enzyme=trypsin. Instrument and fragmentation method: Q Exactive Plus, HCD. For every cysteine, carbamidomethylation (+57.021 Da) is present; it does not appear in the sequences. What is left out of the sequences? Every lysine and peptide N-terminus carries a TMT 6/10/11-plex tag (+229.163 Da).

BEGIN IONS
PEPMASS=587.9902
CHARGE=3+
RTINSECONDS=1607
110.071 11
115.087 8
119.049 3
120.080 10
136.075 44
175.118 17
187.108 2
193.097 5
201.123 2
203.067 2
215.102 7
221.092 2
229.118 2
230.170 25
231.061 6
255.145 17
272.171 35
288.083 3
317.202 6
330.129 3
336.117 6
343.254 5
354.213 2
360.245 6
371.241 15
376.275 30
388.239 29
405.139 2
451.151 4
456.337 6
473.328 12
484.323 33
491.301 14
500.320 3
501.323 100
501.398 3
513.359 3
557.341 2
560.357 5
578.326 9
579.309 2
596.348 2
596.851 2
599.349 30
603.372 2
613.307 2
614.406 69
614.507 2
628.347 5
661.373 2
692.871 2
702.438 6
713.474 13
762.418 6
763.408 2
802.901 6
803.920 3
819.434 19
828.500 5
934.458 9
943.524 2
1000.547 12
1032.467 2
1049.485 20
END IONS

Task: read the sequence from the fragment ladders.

The precursor has m/z 587.9902 and charge 3+, which gives a neutral mass of 1760.949 Da.

Series: y; read from: C-terminus; start: water plus a proton (19.018):
y1 175.118: +156.100 = R
y2 272.171: +97.053 = P
y3 371.241: +99.070 = V
y4 484.323: +113.082 = L/I
y5 599.349: +115.026 = D
y6 762.418: +163.069 = Y
y7 819.434: +57.016 = G
y8 934.458: +115.024 = D
y9 1049.485: +115.027 = D
Difference between MH+ and the last y ion: 712.47 = a stretch that the mass alone does not identify

In the b series, reading runs from the N-terminus and begins at a proton (1.007):
b1 317.202: +316.195 = S with the terminal +229.16
b2 388.239: +71.037 = A
b3 501.323: +113.084 = L/I
b4 614.406: +113.083 = L/I
b5 713.474: +99.068 = V
b6 828.500: +115.026 = D
b7 943.524: +115.024 = D
b8 1000.547: +57.023 = G

This spectrum was matched to SALIVDDGYDLVPR, which has a computed mass of 1760.951 Da. The ladders do not distinguish L from I.

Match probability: 99%
Ion assignments: immonium Y at 136.075, y1+ at 175.118, internal VD-CO at 187.108, internal GY-CO at 193.097, internal DL-CO at 201.123, internal DD-CO at 203.067, internal VD at 215.102, internal GY at 221.092, internal DL at 229.118, intact tag at 230.170, internal DD at 231.061, y2-NH3+ at 255.145, y2+ at 272.171, internal DDG at 288.083, b1+ at 317.202, internal VDD at 330.129, internal DGY at 336.117, y3-NH3+ at 354.213, a2+ at 360.245, y3+ at 371.241, b2+ at 388.239, a3+ at 473.328, y4+ at 484.323, b3+ at 501.323, y5+ at 599.349, b4+ at 614.406, b5+ at 713.474, y6+ at 762.418, y7+ at 819.434, b6+ at 828.500, y8+ at 934.458, b7+ at 943.524, b8+ at 1000.547, y9-NH3+ at 1032.467, y9+ at 1049.485